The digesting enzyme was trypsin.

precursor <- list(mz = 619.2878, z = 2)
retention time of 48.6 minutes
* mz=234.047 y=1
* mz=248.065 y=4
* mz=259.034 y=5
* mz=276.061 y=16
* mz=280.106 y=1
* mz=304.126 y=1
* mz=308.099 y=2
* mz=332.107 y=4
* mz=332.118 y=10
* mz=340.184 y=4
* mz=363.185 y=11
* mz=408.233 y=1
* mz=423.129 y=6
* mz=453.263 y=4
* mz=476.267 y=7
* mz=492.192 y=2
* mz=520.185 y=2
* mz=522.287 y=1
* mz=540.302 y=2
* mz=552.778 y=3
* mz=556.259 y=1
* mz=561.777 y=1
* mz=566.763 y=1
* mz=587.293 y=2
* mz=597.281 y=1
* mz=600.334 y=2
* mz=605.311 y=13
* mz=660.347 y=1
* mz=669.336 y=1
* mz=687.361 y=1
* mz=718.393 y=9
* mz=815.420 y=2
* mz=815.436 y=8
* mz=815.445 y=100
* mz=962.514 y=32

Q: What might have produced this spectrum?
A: DC[Carbamidomethyl]FPIQ[Deamidated]LSEK - 99%

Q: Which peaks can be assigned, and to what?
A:
- 815.445: y7
- 962.514: y8
- 276.061: b2
- 605.311: y5
- 363.185: y3
- 718.393: y6
- 476.267: y4
- 423.129: b3
- 340.184: int(PIQ[Deamidated])
- 248.065: a2
- 587.293: y5-H2O
- 520.185: b4
- 492.192: a4
- 540.302: int(PIQ[Deamidated]LS)
- 408.233: y7++
- 561.777: y9++
- 669.336: int(PIQ[Deamidated]LSE)

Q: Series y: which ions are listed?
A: y3, y4, y5, y6, y7, y8 and y9.